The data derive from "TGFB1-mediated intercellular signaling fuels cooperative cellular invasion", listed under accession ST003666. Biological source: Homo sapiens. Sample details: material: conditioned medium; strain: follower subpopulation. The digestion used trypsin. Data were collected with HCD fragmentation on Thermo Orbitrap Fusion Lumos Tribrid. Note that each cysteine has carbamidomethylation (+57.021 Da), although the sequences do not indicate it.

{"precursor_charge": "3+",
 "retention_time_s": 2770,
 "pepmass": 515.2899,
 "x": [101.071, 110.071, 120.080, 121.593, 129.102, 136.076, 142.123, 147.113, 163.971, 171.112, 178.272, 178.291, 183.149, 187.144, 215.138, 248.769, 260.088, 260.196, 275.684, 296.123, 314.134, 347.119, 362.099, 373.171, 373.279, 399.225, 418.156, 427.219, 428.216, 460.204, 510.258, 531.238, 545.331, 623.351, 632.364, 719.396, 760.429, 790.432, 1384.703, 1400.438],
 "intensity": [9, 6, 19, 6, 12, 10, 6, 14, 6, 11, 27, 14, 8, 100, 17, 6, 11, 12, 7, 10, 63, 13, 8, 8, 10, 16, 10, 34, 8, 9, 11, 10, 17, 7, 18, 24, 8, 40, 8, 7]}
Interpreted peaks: 147.11 = y1; 260.20 = y2; 373.28 = y3; 187.14 = y3++; 545.33 = y5; 632.36 = y6; 719.40 = y7; 790.43 = y8; 215.14 = b2; 129.10 = y1-H2O; 510.26 = b5-H2O; 623.35 = b6-H2O; 260.09 = int(SGD); 296.12 = int(PTD-H2O); 314.13 = int(PTD); 347.12 = int(SSGD); 373.17 = int(SGDI); 399.23 = int(GDII); 427.22 = int(IPTD)
Candidate: TIPTDLIASSGDIIK, 99%
Modified residues: none
Mass error: -1.7 ppm
Backbone bonds with an ion: 8 of 14
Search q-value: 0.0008
Species: Homo sapiens
Specificity: one end was not made by the enzyme
Residues the ladder does not order: T1-I2, P3-I7, G11-D12